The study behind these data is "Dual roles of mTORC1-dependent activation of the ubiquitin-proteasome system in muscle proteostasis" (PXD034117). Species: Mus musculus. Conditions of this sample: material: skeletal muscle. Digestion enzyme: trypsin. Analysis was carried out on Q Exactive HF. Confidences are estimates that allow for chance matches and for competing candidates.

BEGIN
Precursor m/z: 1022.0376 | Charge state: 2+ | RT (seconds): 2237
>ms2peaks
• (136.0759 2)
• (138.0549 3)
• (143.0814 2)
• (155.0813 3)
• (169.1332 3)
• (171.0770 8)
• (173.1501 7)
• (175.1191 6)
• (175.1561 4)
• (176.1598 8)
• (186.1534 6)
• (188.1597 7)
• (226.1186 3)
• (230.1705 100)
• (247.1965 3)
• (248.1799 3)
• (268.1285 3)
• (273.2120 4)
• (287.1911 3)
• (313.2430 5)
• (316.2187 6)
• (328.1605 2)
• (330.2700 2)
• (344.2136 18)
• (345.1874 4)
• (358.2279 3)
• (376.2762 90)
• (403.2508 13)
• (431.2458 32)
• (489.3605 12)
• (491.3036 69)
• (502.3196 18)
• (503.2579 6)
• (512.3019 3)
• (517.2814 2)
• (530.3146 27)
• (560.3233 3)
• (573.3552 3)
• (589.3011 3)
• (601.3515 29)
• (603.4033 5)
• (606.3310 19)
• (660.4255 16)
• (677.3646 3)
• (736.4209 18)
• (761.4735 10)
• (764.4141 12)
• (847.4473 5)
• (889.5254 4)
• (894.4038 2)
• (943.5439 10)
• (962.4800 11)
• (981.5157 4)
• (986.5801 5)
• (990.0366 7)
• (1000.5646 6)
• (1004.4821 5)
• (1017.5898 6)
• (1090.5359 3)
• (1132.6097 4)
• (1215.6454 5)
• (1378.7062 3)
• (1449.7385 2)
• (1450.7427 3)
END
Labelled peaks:
- Imm-Y, 136.0759
- cleaved tag, 230.1705
- a1, 316.2187
- b1, 344.2136
- y1, 376.2762
- a2, 403.2508
- b2, 431.2458
- y2, 489.3605
- a3, 502.3196
- b3-18, 512.3019
- b3, 530.3146
- a4, 573.3552
- b4, 601.3515
- y3, 603.4033
- y4, 660.4255
- a5, 736.4209
- y5, 761.4735
- b5, 764.4141
- b6-64, 847.4473
- y6, 889.5254
- b7-64, 962.4800
- parent-64^2, 990.0366
- y7-17, 1000.5646
- y7, 1017.5898
- b8-64, 1090.5359
- y8, 1132.6097
Rank 1: [TMT6plex]-NSVAYM[Oxidation]DQQTGNLK[TMT6plex]
Estimated confidence: 0.99
Mods: a TMT 6/10/11-plex tag on the N-terminus, oxidation on M6 and a TMT 6/10/11-plex tag on K14
Chemical formula: C81[13C]8H145N21[15N]2O29S
Intensity explained: 66%
Backbone bonds with an ion: 13 of 13
Protein match: Collagen alpha-1(I) chain (Col1a1, P11087)
Protein's organism: Mus musculus